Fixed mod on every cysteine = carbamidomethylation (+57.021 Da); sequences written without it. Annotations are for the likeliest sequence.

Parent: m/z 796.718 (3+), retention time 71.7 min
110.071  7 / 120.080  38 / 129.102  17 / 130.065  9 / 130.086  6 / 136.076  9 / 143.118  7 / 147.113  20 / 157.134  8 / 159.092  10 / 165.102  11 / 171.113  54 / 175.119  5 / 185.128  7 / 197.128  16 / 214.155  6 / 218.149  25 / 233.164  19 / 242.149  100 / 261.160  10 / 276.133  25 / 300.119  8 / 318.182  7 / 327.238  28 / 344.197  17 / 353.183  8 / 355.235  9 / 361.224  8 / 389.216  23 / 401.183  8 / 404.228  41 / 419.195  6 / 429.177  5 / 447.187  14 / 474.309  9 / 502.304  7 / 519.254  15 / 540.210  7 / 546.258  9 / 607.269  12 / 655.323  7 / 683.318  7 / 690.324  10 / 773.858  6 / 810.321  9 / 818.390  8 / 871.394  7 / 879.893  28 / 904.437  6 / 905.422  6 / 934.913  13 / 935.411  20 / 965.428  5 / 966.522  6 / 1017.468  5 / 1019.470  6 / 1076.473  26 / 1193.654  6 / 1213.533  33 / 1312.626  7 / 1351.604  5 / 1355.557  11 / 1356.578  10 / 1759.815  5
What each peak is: 147.113 is y1, 218.149 is y2, 404.228 is y3, 519.254 is y4, 690.324 is y6, 818.390 is y8, 905.422 is y9, 1019.470 is y10, 1076.473 is y11, 1213.533 is y12, 607.269 is y12 2+, 773.858 is y15 2+, 879.893 is y17 2+, 1017.468 is y19 2+, 171.113 is b2, 242.149 is b3, 355.235 is b4, 502.304 is b5, 129.102 is y1-H2O, 130.086 is y1-NH3, 401.183 is y8-NH3 2+, 871.394 is y17-NH3 2+, 934.913 is y18-H2O 2+, 935.411 is y18-NH3 2+, 143.118 is a2, 214.155 is a3, 327.238 is a4, 474.309 is a5, 157.134 is internal AL-CO, 185.128 is internal AL, 233.164 is internal LF-CO, 261.160 is internal LF, 276.133 is internal FQ, 300.119 is internal PDS, 389.216 is internal LFQ, 447.187 is internal PDSF, 546.258 is internal PDSFV, 683.318 is internal PDSFVH, 110.071 is imm(H), 120.080 is imm(F), 159.092 is imm(W)
Proposed peptide: LGALFQPDSFVHGNSGAGNN(deam)WAK
Probability correct: 0.98
Modified residues: deamidation on N20
Formula: C107H154N30O33
Monoisotopic mass: 2387.1295 Da
Share of listed intensity explained: 79%
Bond coverage: 16 of 22
Taxon: Homo sapiens

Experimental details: Organism: Homo sapiens. Recorded for this sample: clinical group: histologically normal; time: adult; material: platelets; extract: SDS-PAGE gel protein fractionation; method: gel fractionation, LTQ Orbitrap Elite; fraction: 19. The sample was digested using trypsin. Precursors were fragmented using HCD.